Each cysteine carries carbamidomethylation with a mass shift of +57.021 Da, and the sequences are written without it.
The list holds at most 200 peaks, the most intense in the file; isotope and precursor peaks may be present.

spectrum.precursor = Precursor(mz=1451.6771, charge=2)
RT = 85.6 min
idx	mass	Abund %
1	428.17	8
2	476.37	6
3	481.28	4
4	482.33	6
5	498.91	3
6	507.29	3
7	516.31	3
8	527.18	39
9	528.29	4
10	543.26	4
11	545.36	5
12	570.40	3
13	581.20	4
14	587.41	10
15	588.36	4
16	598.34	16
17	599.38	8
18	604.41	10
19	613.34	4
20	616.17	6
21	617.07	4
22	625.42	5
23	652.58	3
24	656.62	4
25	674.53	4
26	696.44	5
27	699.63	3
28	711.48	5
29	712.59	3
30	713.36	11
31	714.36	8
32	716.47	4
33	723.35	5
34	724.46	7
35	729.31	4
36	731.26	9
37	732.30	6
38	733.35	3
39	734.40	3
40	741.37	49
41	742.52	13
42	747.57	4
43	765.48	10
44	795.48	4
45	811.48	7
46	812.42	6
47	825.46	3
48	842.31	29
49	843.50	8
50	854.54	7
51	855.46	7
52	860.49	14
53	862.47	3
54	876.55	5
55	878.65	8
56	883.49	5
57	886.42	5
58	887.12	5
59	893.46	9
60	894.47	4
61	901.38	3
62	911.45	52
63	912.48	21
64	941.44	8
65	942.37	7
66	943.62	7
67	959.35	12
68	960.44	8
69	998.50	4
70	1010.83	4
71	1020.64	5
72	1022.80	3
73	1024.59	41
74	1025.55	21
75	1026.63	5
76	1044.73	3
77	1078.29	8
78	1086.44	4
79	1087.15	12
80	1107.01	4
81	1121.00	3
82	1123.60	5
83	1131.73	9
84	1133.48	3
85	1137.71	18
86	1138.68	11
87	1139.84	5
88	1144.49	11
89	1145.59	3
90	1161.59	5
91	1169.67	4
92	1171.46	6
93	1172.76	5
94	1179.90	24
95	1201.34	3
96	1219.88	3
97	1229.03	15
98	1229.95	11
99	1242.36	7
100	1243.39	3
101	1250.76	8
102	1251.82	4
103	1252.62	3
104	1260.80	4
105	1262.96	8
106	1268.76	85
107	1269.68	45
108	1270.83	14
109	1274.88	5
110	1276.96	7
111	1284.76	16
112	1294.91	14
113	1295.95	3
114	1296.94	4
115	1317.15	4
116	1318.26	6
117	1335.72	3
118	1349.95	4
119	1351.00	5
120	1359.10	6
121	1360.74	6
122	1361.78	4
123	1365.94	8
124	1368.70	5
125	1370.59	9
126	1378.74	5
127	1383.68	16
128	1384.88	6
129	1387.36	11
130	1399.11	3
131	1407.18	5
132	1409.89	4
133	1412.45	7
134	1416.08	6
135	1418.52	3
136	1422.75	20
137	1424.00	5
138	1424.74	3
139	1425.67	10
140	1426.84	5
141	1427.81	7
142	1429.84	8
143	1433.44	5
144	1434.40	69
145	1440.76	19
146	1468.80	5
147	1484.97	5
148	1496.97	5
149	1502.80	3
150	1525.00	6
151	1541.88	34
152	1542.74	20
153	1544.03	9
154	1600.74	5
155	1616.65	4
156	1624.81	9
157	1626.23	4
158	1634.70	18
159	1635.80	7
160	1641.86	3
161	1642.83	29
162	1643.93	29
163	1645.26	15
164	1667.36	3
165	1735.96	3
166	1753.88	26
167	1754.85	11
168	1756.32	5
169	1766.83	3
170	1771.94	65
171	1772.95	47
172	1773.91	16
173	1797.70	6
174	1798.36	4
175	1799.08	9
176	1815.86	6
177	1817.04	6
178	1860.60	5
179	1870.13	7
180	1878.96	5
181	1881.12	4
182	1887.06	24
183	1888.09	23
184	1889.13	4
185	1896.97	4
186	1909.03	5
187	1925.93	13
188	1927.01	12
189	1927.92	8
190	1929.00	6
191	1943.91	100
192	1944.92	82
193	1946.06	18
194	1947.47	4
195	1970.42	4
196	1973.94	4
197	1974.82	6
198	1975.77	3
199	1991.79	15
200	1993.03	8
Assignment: EGMQVADEVGDETTGDMLLGIHQSLEK, probability 0.99
Mods: none | Molecular formula: C120H196N32O47S2 | Precursor error: +0.8 ppm | Bond coverage: 20 of 26 | Protein: Starvation-inducible DNA-binding protein (HNR31_000650, A0A7V9Z4N7) | Protein positions: 112-138 | Protein's organism: Thermaerobacillus caldiproteolyticus
Ion assignments: 1943.91 y18; 1268.76 y11; 1944.92 y18 isotope; 1771.94 y16; 911.45 y8; 741.37 y6; 1772.95 y16 isotope; 1269.68 y11 isotope; 1024.59 y9; 527.18 b5-H2O; 1541.88 y14; 1643.93 y15 isotope; 842.31 b8-H2O; 1642.83 y15; 1753.88 y16-H2O; 1887.06 y17; 1179.90 y22^2+; 1888.09 y17 isotope; 912.48 y8 isotope; 1025.55 y9 isotope; 1422.75 y13-H2O; 1542.74 y14 isotope; 1440.76 y13; 1634.70 b16; 1137.71 y10; 598.34 b6-H2O; 1383.68 y12; 1229.03 y23^2+; 1991.79 b19; 860.49 b8; 742.52 y6 isotope; 1925.93 y18-H2O; 959.35 b9; 1927.01 y18-H2O isotope; 1387.36 y26^2+; 713.36 b7-H2O; 1138.68 y10 isotope; 587.41 y5-NH3; 604.41 y5; 731.26 b7; 1624.81 y15-H2O; 893.46 y8-H2O; 941.44 b9-H2O; 960.44 b9 isotope; 428.17 b4-H2O; 843.50 b8-H2O isotope; 854.54 y7; 1635.80 b16 isotope; 476.37 y4; 1974.82 b19-NH3; 1384.88 y12 isotope; 723.35 y6-H2O; 1973.94 b19-H2O; 998.50 b10-H2O; 1616.65 b16-H2O; 1975.77 b19-NH3 isotope

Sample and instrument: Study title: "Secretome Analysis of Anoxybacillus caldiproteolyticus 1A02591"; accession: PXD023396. The origin of the sample is Thermaerobacillus caldiproteolyticus. Recorded for this sample: strain: 1A02591; material: culture supernatant (secretome); medium: casein medium (0.3% casein, 0.2% yeast extract, artificial seawater, pH 7.5); time: 12 h growth at 55°C; extract: TCA/acetone precipitated proteins, trypsin digest; genome: JAEILW000000000. Cleavage enzyme: trypsin. Spectra from LTQ Orbitrap Elite, fragmentation method CID. Fragment tolerance: 0.5 m/z.